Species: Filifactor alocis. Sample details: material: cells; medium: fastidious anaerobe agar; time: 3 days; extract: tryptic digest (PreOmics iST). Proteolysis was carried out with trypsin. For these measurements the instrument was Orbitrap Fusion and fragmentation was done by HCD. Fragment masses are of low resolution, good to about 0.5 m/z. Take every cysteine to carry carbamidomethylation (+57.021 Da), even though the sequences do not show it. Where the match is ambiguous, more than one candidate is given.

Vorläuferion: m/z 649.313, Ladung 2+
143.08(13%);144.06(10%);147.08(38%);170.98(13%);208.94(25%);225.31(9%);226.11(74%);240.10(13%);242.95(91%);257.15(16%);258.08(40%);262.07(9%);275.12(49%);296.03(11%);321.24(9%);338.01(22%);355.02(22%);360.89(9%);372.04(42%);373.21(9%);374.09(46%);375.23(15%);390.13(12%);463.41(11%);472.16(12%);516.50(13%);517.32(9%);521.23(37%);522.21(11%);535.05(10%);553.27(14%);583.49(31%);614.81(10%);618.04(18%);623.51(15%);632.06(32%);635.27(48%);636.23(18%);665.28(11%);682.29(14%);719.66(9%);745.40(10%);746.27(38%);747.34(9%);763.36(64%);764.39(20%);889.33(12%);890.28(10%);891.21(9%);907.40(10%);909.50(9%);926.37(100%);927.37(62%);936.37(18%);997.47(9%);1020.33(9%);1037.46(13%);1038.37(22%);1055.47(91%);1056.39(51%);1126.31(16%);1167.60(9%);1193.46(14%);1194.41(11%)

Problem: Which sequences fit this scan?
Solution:
1) NQEYQNFVQK	99%

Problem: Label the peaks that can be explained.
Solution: 147.08 [y1] | 275.12 [y2] | 374.09 [y3] | 521.23 [y4] | 635.27 [y5] | 763.36 [y6] | 926.37 [y7] | 1055.47 [y8] | 242.95 [b2] | 372.04 [b3] | 535.05 [b4] | 257.15 [y2-18] | 258.08 [y2-17] | 746.27 [y6-17] | 1037.46 [y8-18] | 1038.37 [y8-17] | 355.02 [b3-17] | 373.21 [b3 isotope] | 375.23 [y3 isotope] | 522.21 [y4 isotope] | 636.23 [y5 isotope] | 747.34 [y6-17 isotope] | 764.39 [y6 isotope] | 927.37 [y7 isotope] | 1056.39 [y8 isotope]